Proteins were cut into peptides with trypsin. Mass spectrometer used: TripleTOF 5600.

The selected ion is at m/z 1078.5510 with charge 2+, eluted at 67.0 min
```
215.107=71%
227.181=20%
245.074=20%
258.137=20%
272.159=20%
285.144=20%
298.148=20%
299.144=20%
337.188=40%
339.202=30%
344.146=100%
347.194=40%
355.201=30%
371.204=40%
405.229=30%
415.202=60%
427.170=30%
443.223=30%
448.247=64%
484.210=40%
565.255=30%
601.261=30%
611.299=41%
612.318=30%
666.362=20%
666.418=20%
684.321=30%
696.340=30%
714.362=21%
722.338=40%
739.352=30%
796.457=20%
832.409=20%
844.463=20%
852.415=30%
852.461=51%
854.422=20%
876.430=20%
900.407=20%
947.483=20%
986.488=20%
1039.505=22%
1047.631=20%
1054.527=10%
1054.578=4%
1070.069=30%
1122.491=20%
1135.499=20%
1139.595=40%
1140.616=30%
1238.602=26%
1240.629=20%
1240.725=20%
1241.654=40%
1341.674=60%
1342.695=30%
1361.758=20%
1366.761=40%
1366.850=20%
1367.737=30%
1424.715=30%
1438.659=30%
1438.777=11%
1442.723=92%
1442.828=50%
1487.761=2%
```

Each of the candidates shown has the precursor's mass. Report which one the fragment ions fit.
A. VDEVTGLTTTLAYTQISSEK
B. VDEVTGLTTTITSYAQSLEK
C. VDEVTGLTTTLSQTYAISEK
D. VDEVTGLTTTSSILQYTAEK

Choice D (VDEVTGLTTTSSILQYTAEK).

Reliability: high
Peak annotations:
- y3, 347.194
- y4, 448.247
- y5, 611.299
- y6, 739.352
- y7, 852.461
- y10, 1139.595
- y11, 1240.629
- y12, 1341.674
- y13, 1442.723
- b2, 215.107
- b3, 344.146
- b7, 714.362
- y6-NH3, 722.338
- y11-NH3++, 612.318
- y13-H2O, 1424.715
- internal TGL, 272.159